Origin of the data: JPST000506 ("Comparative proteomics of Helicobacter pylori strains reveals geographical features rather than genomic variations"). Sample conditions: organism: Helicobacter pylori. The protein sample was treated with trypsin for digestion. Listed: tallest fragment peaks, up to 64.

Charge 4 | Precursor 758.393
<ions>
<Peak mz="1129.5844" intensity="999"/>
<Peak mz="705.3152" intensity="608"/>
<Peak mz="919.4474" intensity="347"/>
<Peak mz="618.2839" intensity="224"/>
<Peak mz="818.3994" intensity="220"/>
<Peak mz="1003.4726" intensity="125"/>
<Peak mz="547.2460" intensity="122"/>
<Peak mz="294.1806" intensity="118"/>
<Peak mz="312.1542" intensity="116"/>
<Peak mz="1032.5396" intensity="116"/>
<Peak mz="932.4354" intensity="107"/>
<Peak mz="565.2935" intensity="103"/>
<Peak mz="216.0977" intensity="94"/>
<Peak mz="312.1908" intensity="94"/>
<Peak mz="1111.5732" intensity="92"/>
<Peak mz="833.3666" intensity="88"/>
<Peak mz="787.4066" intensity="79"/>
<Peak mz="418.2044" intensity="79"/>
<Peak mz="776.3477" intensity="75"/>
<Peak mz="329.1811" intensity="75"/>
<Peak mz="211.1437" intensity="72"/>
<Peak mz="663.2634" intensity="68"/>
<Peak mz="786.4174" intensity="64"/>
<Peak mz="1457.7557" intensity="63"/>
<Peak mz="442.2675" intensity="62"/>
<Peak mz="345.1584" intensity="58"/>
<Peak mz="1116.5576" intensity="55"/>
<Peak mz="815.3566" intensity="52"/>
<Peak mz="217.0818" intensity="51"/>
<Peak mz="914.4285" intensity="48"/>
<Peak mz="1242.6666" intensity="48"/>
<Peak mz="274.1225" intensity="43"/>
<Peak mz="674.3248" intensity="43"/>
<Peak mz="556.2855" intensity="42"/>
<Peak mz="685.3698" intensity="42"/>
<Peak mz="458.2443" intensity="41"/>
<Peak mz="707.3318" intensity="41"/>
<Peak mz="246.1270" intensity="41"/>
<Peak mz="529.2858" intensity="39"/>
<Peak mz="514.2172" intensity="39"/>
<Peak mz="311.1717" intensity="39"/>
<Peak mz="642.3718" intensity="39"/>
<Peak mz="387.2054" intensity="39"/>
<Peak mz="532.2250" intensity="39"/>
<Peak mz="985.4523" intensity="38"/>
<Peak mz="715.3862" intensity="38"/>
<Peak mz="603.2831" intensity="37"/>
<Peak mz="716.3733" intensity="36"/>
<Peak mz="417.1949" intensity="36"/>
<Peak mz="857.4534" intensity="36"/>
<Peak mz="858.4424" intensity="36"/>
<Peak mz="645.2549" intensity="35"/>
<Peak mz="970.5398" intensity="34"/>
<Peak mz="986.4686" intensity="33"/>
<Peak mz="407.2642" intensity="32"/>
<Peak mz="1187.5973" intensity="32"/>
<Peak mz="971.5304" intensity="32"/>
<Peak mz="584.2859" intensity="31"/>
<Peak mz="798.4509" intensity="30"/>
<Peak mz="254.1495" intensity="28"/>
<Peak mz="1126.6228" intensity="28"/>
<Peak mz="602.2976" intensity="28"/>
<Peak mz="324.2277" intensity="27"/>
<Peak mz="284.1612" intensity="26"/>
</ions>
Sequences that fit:
1) DTLSDMLGVALAC[+57.0215]LISQIPLTLSAENER (50%)
2) DTLSDMLGVALAC[+57.0215]LISQIPLTISAENER (50%)
The I/L forms fit the peaks equally well.
Annotation (top candidate): 418.2044 y3, 547.2460 y4, 618.2839 y5, 705.3152 y6, 818.3994 y7, 919.4474 y8, 1032.5396 y9, 1129.5844 y10, 565.2935 y10 2+, 1242.6666 y11, 1457.7557 y13, 217.0818 b2, 417.1949 b4, 532.2250 b5, 663.2634 b6, 776.3477 b7, 833.3666 b8, 932.4354 b9, 1003.4726 b10, 1116.5576 b11, 1187.5973 b12, 1111.5732 y10-H2O, 556.2855 y10-H2O 2+, 312.1542 b3-H2O, 514.2172 b5-H2O, 645.2549 b6-H2O, 815.3566 b8-H2O, 914.4285 b9-H2O, 211.1437 IP internal, 216.0977 SQ internal, 246.1270 C[+57.0215]L-CO internal, 274.1225 C[+57.0215]L internal, 294.1806 PLT-H2O internal, 311.1717 ISQ-H2O internal, 312.1908 PLT internal, 324.2277 IPL internal, 329.1811 ISQ internal, 345.1584 LAC[+57.0215] internal, 387.2054 C[+57.0215]LI internal, 442.2675 LISQ internal, 458.2443 LAC[+57.0215]L internal